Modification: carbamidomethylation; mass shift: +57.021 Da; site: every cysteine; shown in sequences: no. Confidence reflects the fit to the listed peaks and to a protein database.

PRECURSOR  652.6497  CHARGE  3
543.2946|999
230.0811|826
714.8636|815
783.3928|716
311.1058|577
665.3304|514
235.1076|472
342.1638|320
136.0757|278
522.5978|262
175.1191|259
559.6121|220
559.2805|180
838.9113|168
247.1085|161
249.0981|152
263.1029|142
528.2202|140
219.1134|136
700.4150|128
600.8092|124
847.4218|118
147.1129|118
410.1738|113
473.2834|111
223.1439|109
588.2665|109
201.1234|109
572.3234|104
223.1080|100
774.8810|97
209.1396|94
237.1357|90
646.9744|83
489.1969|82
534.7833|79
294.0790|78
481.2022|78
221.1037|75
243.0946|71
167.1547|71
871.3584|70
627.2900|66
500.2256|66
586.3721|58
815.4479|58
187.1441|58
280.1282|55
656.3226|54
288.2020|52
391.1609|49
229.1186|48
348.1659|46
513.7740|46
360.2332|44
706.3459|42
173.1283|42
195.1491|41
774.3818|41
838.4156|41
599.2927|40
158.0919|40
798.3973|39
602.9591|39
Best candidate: DFQHVEDNRDQGLNIR (very high, 99%)
Modifications: none | Precursor error: +1.4 ppm | Intensity explained: 57% | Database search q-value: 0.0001 | Protein match: ENTH domain-containing protein (epn-1, Q9BI71) | Protein positions: 108-123 | Neutral mass: 1954.927 Da | Residues the ladder does not order: D1-F2, N8-D10, Q11-N14
What each peak is: 543.2946 = y9++ | 714.8636 = y12++ | 783.3928 = y13++ | 665.3304 = y11++ | 235.1076 = a2 | 522.5978 = y13+++ | 175.1191 = y1 | 838.9113 = y14-NH3++ | 263.1029 = b2 | 528.2202 = b4 | 700.4150 = y6 | 600.8092 = y10++ | 847.4218 = y14++ | 201.1234 = int(VE-CO) | 774.8810 = y13-NH3++ | 209.1396 = int(HV-CO) | 237.1357 = int(HV) | 646.9744 = precursor-NH3+++ | 534.7833 = y9-NH3++ | 481.2022 = int(HVED) | 871.3584 = b7 | 627.2900 = b5 | 500.2256 = a4 | 656.3226 = y11-H2O++ | 288.2020 = y2 | 391.1609 = b3 | 229.1186 = int(VE) | 706.3459 = y12-NH3++ | 774.3818 = y13-H2O++ | 838.4156 = y14-H2O++ | 599.2927 = a5 | 158.0919 = y1-NH3

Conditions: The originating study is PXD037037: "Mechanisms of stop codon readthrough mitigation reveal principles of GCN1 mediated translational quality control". Species listed for the study: Caenorhabditis elegans and Homo sapiens. For digestion, trypsin was used. The instrument in this experiment was Q Exactive HF; ions were fragmented by HCD.